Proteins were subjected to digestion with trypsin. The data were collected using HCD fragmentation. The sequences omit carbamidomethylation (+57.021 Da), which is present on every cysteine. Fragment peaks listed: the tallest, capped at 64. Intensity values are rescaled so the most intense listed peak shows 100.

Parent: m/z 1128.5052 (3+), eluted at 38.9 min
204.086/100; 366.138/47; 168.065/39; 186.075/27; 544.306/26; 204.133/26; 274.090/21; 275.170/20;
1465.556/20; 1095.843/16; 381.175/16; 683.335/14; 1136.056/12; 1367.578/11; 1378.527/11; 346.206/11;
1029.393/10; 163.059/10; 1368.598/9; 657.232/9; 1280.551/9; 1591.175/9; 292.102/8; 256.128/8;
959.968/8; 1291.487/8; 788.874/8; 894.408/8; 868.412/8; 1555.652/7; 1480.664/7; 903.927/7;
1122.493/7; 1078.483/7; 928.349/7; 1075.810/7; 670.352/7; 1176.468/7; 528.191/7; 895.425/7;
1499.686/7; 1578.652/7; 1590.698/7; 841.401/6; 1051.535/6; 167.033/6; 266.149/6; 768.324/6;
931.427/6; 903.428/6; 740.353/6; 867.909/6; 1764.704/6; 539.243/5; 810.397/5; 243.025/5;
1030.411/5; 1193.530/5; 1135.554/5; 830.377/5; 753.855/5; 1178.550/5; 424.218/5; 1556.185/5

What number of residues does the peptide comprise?
34 residues long.

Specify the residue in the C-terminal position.
It is lysine (K).

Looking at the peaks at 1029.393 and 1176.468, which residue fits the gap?
They sit 147.075 apart, and that matches phenylalanine (F) (residue mass 147.068).

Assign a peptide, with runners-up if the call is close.
TGPPADSSKPIGPDDAIDALSSDFTCGS[Phospho]PTAAGK [almost certain]

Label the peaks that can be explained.
204.133 = y2+, 256.128 = b3+, 266.149 = internal PPA, 275.170 = y3+, 346.206 = y4+, 381.175 = internal PPAD, 424.218 = b5+, 539.243 = b6+, 544.306 = y6+, 670.352 = y8-H3PO4+, 753.855 = b16++, 768.324 = y8+, 810.397 = b17++, 830.377 = y9-H3PO4+, 841.401 = b9+, 867.909 = b18++, 868.412 = b18++ isotope, 903.428 = b19++, 903.927 = b19++ isotope, 928.349 = y9+, 931.427 = y10-H3PO4+, 959.968 = b20++, 1029.393 = y10+, 1051.535 = b11+, 1075.810 = y32+++, 1078.483 = y11-H3PO4+, 1095.843 = prec-H3PO4+++, 1122.493 = prec-H2O+++, 1176.468 = y11+, 1193.530 = y12-H3PO4+, 1280.551 = y13-H3PO4+, 1291.487 = y12+, 1367.578 = y14-H3PO4+, 1378.527 = y13+, 1465.556 = y14+, 1578.652 = y15+, 1764.704 = y17+